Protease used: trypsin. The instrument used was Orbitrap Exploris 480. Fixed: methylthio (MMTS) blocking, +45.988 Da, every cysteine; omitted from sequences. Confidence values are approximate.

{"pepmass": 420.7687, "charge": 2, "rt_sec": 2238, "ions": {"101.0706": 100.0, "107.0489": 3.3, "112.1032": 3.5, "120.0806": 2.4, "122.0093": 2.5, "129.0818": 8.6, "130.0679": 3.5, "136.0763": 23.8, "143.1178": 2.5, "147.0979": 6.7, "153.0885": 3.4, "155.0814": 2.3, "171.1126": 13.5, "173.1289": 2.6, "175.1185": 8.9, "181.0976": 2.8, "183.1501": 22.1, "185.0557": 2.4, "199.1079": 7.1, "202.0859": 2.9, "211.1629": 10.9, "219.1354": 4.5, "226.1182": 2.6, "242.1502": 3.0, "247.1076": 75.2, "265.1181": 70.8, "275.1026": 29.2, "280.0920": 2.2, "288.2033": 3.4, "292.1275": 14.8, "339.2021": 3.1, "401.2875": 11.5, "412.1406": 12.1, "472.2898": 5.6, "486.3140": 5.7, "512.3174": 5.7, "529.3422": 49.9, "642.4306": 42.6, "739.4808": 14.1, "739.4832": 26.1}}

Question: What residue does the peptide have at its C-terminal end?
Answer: The residue is arginine (R).

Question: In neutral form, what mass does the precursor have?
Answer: Evaluating 2 × (m/z − 1.00728) gives 839.523 Da.

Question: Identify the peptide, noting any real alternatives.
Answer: {"TPIQLIR": "high"}

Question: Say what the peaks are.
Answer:
  175.12 y1 +R
  288.20 y2 +I
  401.29 y3 +L
  529.34 y4 +Q
  642.43 y5 +I
  739.48 y6 +P
  199.11 b2 +TP
  512.32 y4-NH3
  181.10 b2-H2O
  171.11 a2
  339.20 int(PIQ)
  101.07 imm. Q

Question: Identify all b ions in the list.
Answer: b2.

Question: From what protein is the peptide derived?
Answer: Vitellogenin (EOD39_12989, A0A662YPP2, Acipenser ruthenus), residues 292 to 298.